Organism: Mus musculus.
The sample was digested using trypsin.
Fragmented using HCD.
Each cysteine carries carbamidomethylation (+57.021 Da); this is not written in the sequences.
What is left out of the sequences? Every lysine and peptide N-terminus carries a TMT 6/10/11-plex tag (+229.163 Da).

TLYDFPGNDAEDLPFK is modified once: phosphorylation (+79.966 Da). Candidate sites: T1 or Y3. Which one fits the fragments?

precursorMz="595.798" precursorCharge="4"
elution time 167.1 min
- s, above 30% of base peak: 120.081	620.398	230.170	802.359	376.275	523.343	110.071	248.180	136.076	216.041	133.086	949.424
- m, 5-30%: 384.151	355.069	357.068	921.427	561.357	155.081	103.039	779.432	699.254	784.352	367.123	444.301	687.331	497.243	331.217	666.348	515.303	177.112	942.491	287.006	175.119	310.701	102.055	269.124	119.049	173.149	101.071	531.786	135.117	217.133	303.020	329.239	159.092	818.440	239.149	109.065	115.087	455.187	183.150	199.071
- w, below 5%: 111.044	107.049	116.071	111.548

A fit to b(1) at 331.217 and b(2) at 444.301 is obtained with Y3 and not with T1. TLY(+79.97)DFPGNDAEDLPFK, with Y3 as the site.

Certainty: almost certain
Interpreted peaks: 102.055 (immonium E) | 120.081 (immonium F) | 136.076 (immonium Y) | 155.081 (PG internal) | 216.041 (immonium Y(ph)) | 230.170 (whole tag) | 269.124 (PGN internal) | 310.701 (y(3)++) | 331.217 (b(1)) | 376.275 (y(1)) | 384.151 (PGND internal) | 444.301 (b(2)) | 455.187 (PGNDA internal) | 523.343 (y(2)) | 620.398 (y(3)) | 687.331 (b(3)) | 784.352 (b(4)-H2O) | 802.359 (b(4)) | 921.427 (a(5)) | 949.424 (b(5))